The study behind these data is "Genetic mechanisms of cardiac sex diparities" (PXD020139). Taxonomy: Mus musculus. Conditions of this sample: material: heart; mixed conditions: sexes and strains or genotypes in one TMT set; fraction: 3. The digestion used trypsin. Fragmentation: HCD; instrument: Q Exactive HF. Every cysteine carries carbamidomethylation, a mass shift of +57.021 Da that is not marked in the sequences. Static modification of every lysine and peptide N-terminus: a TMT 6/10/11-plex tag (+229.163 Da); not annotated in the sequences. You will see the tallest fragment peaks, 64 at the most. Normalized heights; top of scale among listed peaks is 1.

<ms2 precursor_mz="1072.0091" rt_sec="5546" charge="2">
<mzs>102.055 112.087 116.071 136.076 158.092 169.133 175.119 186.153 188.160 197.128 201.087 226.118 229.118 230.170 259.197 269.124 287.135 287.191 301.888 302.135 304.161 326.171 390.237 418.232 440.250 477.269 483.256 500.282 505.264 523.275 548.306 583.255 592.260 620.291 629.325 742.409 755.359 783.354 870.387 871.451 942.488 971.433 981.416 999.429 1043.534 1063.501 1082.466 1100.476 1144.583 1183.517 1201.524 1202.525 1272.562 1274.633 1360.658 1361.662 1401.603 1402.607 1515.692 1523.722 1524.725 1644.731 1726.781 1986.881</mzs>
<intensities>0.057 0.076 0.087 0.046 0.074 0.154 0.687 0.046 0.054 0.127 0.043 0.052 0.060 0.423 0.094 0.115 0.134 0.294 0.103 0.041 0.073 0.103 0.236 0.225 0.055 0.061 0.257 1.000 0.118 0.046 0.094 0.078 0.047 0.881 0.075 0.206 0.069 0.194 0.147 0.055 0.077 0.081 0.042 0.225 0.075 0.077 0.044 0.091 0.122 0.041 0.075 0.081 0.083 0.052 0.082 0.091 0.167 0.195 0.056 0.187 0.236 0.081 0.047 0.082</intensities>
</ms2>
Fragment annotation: {"y1 +R": 175.119, "y2 +E": 304.161, "y4 +PV": 500.282, "y5 +E": 629.325, "y6 +I": 742.409, "y7 +E": 871.451, "y8 +A": 942.488, "y9 +T": 1043.534, "y10 +T": 1144.583, "y12 +SE": 1360.658, "y13 +Y": 1523.722, "b1 +G": 287.191, "b2 +M": 418.232, "b3 +S": 505.264, "b4 +D": 620.291, "b5 +Y": 783.354, "b6 +S": 870.387, "b7 +E": 999.429, "b8 +T": 1100.476, "b9 +T": 1201.524, "b10 +A": 1272.562, "b11 +E": 1401.603, "y1-NH3": 158.092, "y2-NH3": 287.135, "y4-NH3": 483.256, "b7-H2O": 981.416, "b8-H2O": 1082.466, "b9-H2O": 1183.517, "a1": 259.197, "a2": 390.237, "a3": 477.269, "a5": 755.359, "a7": 971.433, "precursor-NH3^2": 1063.501, "int PV-CO": 169.133, "int PV": 197.128, "int AE": 201.087, "int VE": 229.118, "int TAE": 302.135, "int EPV": 326.171, "immonium E": 102.055, "immonium R-NH3": 112.087, "immonium Y": 136.076, "cleaved tag": 230.170, "b9 isotope": 1202.525, "y12 isotope": 1361.662, "b11 isotope": 1402.607, "y13 isotope": 1524.725}
Peptide candidates:
1. GMSDYSETTAEIEPVER (confidence 99%)
Modified residues: only the fixed ones
Calculated monoisotopic mass: 2141.9990 Da
Precursor mass error: +2.2 ppm
Bonds covered: 15 of 16
Protein: Titin (Ttn, A2ASS6)
Residues: 31213-31229
Precursor neutral mass: 2142.004 Da